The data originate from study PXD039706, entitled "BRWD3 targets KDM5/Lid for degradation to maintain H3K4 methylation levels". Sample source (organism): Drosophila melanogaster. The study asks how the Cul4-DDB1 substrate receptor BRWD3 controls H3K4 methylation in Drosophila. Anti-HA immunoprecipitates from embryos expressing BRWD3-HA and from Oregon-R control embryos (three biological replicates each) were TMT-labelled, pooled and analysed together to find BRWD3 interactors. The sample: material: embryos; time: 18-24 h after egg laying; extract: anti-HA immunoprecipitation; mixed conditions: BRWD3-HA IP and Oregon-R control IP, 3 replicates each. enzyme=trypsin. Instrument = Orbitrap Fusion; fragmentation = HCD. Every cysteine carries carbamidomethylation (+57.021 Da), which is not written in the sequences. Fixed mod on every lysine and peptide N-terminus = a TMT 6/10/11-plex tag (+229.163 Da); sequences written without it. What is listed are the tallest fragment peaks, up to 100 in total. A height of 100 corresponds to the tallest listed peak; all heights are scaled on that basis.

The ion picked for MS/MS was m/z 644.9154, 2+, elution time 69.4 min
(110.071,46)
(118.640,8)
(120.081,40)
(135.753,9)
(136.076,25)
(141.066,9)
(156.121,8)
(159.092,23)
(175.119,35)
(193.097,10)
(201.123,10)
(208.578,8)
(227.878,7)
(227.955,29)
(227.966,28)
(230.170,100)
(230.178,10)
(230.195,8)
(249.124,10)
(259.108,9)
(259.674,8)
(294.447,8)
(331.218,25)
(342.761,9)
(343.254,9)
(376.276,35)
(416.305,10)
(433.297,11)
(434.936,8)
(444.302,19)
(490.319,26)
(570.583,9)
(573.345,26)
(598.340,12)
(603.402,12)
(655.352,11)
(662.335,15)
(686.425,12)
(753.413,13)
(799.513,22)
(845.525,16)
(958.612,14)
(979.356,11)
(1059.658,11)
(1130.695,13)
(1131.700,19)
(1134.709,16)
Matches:
1. TLELLGGK	firm
Modified residues: only the fixed ones; Chemical formula: C53[13C]8H107N11[15N]2O16; Theoretical neutral mass: 1287.8168 Da; Intensity explained: 39%; Bonds covered: 7 of 7; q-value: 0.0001; Protein match: DNA-directed RNA polymerase III subunit RPC2 (Polr3B, P25167); Species: Drosophila melanogaster
Ion assignments: 376.276 (y1), 433.297 (y2), 490.319 (y3), 603.402 (y4), 845.525 (y6), 958.612 (y7), 331.218 (b1), 444.302 (b2), 573.345 (b3), 686.425 (b4), 799.513 (b5), 416.305 (a2), 230.170 (tag ion)